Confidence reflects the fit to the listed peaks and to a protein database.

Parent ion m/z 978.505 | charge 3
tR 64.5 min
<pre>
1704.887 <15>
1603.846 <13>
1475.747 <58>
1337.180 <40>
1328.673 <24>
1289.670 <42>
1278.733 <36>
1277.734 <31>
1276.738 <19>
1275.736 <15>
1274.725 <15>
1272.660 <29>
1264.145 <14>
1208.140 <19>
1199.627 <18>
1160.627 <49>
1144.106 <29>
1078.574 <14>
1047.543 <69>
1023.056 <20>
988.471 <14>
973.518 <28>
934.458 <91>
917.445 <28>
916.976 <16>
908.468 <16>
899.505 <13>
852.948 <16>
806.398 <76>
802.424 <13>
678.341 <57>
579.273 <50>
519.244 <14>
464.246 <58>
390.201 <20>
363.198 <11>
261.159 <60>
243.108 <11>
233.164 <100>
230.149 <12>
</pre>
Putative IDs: {"FLEQ[+0.9840]QNQVLQTKWELLQQVDTSTR": "98%"}
Chemical formula: C129H205N35O43 | Calculated monoisotopic mass: 2932.4931 Da | Bonds covered: 19 of 23 | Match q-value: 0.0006 | Source protein: Keratin, type II cytoskeletal 1 (KRT1, P04264) | Position in protein: 200-223 | Taxon: Homo sapiens | Neutral mass: 2932.493 Da
Labelled peaks:
230.149: TK internal
233.164: a2
243.108: QN internal
261.159: b2
363.198: y3
390.201: b3
464.246: y4
519.244: b4
579.273: y5
678.341: y6
802.424: y13(2+)
806.398: y7
852.948: y14(2+)
908.468: y15-17(2+)
916.976: y15(2+)
934.458: y8
973.518: y16(2+)
988.471: b8
1023.056: y17(2+)
1047.543: y9
1078.574: y18-17(2+)
1144.106: y19(2+)
1160.627: y10
1199.627: y20-17(2+)
1208.140: y20(2+)
1264.145: y21-17(2+)
1272.660: y21(2+)
1289.670: y11
1328.673: y22-17(2+)
1337.180: y22(2+)
1475.747: y12
1603.846: y13
1704.887: y14

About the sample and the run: Organism: Homo sapiens. Label-free proteomics of skin biopsies comparing lesional and normally looking (uninvolved) skin of plaque psoriasis patients with skin of healthy volunteers. Each patient gave a paired lesional and uninvolved biopsy; volunteers gave one biopsy each (5 per group). Differentially expressed proteins were examined for metabolic changes and estrogen-responsive proteins. Recorded for this sample: material: healthy skin; clinical group: healthy volunteer. Enzyme: trypsin. The instrument in this experiment was Q Exactive; ions were fragmented by HCD.